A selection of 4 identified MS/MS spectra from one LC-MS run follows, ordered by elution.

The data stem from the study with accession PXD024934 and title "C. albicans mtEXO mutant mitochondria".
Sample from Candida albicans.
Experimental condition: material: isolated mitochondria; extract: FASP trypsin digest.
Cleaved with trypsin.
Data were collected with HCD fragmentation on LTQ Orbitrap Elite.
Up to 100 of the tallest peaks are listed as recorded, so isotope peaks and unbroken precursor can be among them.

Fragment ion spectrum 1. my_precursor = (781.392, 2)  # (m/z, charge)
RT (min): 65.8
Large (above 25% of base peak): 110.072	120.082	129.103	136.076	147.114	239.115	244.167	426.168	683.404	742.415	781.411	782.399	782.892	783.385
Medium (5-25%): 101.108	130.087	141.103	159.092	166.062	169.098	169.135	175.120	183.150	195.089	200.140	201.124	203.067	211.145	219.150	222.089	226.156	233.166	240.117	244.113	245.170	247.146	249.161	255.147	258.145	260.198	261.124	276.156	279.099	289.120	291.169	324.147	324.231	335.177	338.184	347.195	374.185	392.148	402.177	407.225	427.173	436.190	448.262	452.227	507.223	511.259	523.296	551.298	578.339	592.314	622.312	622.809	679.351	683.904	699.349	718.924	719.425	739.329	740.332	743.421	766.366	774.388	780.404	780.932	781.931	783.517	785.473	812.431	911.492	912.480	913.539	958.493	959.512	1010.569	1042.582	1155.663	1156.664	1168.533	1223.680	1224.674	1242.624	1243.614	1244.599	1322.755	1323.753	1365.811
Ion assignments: [(101.108, "imm K"), (120.082, "imm F"), (129.103, "y1-H2O"), (130.087, "y1-NH3"), (147.114, "y1"), (219.150, "a2"), (247.146, "b2"), (742.415, "y7"), (743.421, "y7+i"), (958.493, "y9")]
Peptide call: VFEDLSEPPQTATK (strong, 90%)
Chemical formula: C69H108N16O25; Matched intensity: 19%; Cleavages seen: 4 of 13

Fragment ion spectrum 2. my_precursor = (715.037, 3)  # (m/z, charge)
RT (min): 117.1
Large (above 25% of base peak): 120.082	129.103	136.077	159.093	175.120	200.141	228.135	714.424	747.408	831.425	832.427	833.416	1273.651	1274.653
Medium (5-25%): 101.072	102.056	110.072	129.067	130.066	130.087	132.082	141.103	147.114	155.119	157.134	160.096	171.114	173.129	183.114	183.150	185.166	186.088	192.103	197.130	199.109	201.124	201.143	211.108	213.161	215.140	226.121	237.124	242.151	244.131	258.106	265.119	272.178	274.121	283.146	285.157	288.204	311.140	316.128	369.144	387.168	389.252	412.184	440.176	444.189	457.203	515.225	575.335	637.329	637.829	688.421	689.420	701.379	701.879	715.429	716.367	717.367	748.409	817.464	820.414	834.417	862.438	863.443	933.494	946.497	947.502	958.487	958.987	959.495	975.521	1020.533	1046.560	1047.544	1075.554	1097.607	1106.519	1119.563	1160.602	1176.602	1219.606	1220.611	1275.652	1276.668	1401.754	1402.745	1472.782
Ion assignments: [(102.056, "imm E"), (159.093, "imm W"), (160.096, "imm W+i"), (175.120, "y1"), (200.141, "a2"), (201.143, "a2+i"), (211.108, "b2-NH3"), (228.135, "b2"), (242.151, "internal LGA"), (285.157, "b3"), (288.204, "y2"), (387.168, "internal AEW"), (389.252, "y3"), (444.189, "internal GAEW"), (575.335, "y4"), (637.329, "y10^2"), (637.829, "y10^2+i"), (688.421, "y5"), (689.420, "y5+i"), (701.379, "y11^2"), (701.879, "y11^2+i"), (817.464, "y6"), (946.497, "y7"), (947.502, "y7+i"), (958.487, "y16^2"), (958.987, "y16^2+i"), (959.495, "y16^2+2i"), (1075.554, "y8"), (1176.602, "y9"), (1273.651, "y10"), (1274.653, "y10+i"), (1275.652, "y10+2i"), (1401.754, "y11"), (1472.782, "y12")]
Peptide call: NLGAEWAKPTEEELWTIR (very strong, 99%)
Chemical formula: C97H147N25O30; Matched intensity: 40%; Cleavages seen: 14 of 17

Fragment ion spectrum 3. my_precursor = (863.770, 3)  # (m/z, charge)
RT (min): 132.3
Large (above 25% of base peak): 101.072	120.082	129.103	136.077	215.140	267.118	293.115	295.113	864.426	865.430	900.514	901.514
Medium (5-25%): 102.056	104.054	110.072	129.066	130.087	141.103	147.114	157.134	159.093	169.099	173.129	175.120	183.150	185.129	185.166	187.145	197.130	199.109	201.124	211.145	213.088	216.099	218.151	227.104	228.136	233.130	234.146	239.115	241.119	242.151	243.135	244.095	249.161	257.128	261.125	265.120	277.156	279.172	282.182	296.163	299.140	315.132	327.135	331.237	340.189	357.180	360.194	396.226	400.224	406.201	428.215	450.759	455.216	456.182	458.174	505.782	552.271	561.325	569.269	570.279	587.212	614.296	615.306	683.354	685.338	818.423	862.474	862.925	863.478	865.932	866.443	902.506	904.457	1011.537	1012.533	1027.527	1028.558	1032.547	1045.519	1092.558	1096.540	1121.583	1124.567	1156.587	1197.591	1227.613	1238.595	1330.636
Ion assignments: [(101.072, "a2"), (102.056, "imm E"), (120.082, "imm F"), (129.066, "b2"), (129.103, "y1-H2O"), (130.087, "y1-NH3"), (147.114, "y1"), (159.093, "imm W"), (201.124, "y2-NH3"), (216.099, "a3"), (218.151, "y2"), (244.095, "b3"), (315.132, "b4"), (331.237, "y3"), (340.189, "internal PEI"), (357.180, "internal GDAL"), (400.224, "a5"), (428.215, "b5"), (450.759, "y8^2"), (505.782, "y9-H2O^2"), (561.325, "y5"), (570.279, "internal PEITE"), (614.296, "b6"), (685.338, "b7"), (900.514, "y8"), (901.514, "y8+i"), (1011.537, "y9-NH3"), (1012.533, "y9-NH3+i"), (1028.558, "y9")]
Peptide call: AGDALWAQSGSFELQQPEITEIAK (very strong, 99%)
Chemical formula: C115H177N29O39; Matched intensity: 36%; Cleavages seen: 12 of 23

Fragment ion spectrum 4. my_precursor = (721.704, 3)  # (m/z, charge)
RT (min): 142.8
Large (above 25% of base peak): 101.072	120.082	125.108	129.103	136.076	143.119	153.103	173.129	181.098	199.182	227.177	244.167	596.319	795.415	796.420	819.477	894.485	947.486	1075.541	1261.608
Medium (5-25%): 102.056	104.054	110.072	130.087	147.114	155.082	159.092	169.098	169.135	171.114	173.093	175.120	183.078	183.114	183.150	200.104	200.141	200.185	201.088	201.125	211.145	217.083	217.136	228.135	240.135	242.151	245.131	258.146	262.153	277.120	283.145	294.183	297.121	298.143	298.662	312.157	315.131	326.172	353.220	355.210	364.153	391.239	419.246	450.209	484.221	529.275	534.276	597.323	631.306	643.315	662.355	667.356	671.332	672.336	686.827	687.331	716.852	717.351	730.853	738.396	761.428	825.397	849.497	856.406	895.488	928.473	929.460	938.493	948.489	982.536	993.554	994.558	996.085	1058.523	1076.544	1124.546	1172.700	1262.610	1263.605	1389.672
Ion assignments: [(101.072, "imm Q"), (102.056, "imm E"), (104.054, "imm M"), (110.072, "imm H"), (120.082, "imm F"), (175.120, "y1"), (199.182, "a2"), (200.185, "a2+i"), (227.177, "b2"), (240.135, "internal GTV-H2O"), (258.146, "internal GTV"), (364.153, "internal SEF"), (419.246, "y3"), (534.276, "y4"), (631.306, "y11^2"), (671.332, "y5"), (672.336, "y5+i"), (686.827, "y12-NH3^2"), (687.331, "y12-NH3^2+i"), (730.853, "y13^2"), (928.473, "y8"), (929.460, "b17-H2O^2"), (1058.523, "y9-NH3"), (1075.541, "y9"), (1076.544, "y9+i"), (1261.608, "y11"), (1262.610, "y11+i"), (1263.605, "y11+2i"), (1389.672, "y12")]
Peptide call: LILSEFAQGEFGTVHDMLR (very strong, 99%)
Chemical formula: C97H151N25O29S; Matched intensity: 34%; Cleavages seen: 10 of 18
Probably co-isolated: EANPAEWMLQVVGAAPGSHAK/3 at m/z 721.70, with y1 147.114, b2 201.088, b3 315.131, y3 355.210, y6 596.319, y7 667.356, y8 738.396, y9 795.415, y10 894.485, y11 993.554